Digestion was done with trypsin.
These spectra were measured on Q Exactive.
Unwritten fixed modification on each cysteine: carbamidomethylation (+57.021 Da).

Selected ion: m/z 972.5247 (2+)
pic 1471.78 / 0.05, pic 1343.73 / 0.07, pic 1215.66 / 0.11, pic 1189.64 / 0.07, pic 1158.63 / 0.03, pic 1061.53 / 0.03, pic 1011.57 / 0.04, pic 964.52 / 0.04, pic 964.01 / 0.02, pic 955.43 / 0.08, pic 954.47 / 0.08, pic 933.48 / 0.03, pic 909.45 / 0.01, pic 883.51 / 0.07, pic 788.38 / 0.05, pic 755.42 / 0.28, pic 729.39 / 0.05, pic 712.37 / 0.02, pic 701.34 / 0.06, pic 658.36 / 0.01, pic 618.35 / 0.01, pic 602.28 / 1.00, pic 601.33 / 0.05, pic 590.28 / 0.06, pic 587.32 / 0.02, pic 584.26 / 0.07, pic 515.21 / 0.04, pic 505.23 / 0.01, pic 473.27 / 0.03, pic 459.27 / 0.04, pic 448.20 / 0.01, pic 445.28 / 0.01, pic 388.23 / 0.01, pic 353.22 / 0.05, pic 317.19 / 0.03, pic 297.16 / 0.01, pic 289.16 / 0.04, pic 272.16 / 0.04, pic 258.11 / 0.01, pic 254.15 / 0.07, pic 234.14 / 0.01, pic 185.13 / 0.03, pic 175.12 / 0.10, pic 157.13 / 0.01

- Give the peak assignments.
  y1	175.12
y2	289.16
y3	388.23
y4	459.27
y5	587.32
y6	658.36
y7	755.42
y8	883.51
y9	1011.57
y10	1158.63
y11	1215.66
y12	1343.73
y13	1471.78
b5	473.27
b6	601.33
b7	729.39
b9	933.48
b10	1061.53
b11	1189.64
b7-NH3	712.37
a5	445.28
parent-NH3++	964.01
internal PAQ	297.16
parent-NH3++ 13C	964.52

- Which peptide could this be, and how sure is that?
  KGSSLQQGFQKPAQAVNR
Confidence: 0.99
Next best: none

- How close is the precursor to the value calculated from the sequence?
  The calculated m/z equals 972.5241; accordingly, the error equals +0.6 ppm.

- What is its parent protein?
  Translation initiation factor IF-2 (infB, P0A706), residues 291 to 308.

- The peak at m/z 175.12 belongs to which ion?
  m/z 175.12 is assigned as y1, that is, the last residue (R), charge 1+.

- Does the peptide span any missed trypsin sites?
  Missed cleavage count: 1; located after K1.